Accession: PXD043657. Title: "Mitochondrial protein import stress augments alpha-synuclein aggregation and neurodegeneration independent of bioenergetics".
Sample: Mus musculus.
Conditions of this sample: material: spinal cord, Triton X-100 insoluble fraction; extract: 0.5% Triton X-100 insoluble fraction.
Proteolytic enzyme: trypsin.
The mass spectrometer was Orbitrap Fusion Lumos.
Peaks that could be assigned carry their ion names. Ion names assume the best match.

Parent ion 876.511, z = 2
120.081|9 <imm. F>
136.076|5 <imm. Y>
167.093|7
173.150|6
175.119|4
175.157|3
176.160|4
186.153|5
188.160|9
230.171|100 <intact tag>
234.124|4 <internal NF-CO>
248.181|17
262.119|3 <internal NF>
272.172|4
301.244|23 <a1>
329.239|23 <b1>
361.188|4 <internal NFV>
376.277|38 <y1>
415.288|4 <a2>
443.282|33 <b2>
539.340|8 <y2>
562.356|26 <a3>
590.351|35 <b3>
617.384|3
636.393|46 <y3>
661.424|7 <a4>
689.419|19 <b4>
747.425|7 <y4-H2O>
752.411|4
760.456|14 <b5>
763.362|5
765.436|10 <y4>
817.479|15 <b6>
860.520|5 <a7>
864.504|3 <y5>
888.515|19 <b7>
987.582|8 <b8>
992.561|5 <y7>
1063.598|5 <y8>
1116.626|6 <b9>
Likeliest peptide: [TMT6plex]-VNFVAGAVEPYK[TMT6plex] (prob. 99%)
Modifications: a TMT 6/10/11-plex tag on the N-terminus and a TMT 6/10/11-plex tag on K12 | Theoretical neutral mass: 1751.0024 Da | Backbone bonds with an ion: 11 of 11 | Species: Mus musculus